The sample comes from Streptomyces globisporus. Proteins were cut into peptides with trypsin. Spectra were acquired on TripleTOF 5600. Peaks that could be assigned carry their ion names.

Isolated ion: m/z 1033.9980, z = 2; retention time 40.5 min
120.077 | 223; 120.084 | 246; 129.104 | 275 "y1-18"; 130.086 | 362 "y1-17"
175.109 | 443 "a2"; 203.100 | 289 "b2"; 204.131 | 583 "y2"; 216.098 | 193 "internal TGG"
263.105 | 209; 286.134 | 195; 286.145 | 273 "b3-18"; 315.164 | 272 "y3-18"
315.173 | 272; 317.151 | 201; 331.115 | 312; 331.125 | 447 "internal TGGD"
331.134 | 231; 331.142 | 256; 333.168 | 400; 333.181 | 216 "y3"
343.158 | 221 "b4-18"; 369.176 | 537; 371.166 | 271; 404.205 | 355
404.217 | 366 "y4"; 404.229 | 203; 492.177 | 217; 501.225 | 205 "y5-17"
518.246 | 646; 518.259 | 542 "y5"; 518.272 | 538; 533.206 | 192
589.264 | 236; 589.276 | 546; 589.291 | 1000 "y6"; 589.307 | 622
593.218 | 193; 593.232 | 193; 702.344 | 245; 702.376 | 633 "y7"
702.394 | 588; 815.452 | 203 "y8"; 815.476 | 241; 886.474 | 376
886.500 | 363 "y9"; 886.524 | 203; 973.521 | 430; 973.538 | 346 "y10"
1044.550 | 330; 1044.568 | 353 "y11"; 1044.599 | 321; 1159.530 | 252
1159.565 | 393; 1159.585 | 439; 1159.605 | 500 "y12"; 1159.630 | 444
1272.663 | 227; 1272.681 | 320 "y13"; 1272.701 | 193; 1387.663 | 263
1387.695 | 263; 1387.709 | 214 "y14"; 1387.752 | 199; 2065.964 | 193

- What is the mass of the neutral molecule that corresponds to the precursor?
  Result 2065.981 Da; calc: (m/z − 1.00728) × 2.

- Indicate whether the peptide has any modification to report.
  None.

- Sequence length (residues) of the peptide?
  It has 21 residues.

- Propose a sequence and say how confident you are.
  TTTGGDFDLDASALLANAEGK (confidence 0.99)

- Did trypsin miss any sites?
  No missed sites.